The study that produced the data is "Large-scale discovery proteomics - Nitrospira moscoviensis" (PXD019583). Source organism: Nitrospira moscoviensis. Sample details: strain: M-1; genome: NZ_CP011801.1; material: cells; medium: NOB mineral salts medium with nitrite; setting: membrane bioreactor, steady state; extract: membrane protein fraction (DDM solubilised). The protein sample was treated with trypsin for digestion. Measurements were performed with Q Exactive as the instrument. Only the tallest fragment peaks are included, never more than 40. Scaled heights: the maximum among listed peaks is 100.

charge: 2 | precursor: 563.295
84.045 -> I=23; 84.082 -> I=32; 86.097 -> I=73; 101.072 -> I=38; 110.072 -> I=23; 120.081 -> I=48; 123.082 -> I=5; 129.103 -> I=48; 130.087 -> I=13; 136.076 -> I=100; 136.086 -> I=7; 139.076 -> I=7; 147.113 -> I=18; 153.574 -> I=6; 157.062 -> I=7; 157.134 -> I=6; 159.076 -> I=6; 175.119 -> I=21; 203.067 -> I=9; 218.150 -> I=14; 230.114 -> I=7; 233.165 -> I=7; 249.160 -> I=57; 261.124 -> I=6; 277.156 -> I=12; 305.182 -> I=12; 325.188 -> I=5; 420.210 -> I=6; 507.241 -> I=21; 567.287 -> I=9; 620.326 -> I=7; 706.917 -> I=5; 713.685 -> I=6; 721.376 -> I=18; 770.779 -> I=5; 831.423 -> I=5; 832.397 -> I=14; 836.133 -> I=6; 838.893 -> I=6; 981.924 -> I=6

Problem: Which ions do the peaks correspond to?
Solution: y(1) at 147.11, y(2) at 218.15, y(3) at 305.18, y(4) at 420.21, y(5) at 507.24, y(6) at 620.33, y(7) at 721.38, b(2) at 277.16, y(1)-H2O at 129.10, y(1)-NH3 at 130.09, y(8)-H2O at 831.42, a(2) at 249.16, internal SA at 159.08, internal SD at 203.07, internal QT at 230.11, Imm-Q-NH3 at 84.05, Imm-K-NH3 at 84.08, Imm-L/I at 86.10, Imm-Q at 101.07, Imm-Y at 136.08

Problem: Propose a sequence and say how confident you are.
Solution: {"YLQTISDSAK": 0.99}

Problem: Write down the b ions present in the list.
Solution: b2.

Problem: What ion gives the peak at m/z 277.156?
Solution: m/z 277.156 is assigned as b(2), that is, the first 2 residues (YL), charge 1+.

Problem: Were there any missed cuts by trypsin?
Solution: Zero.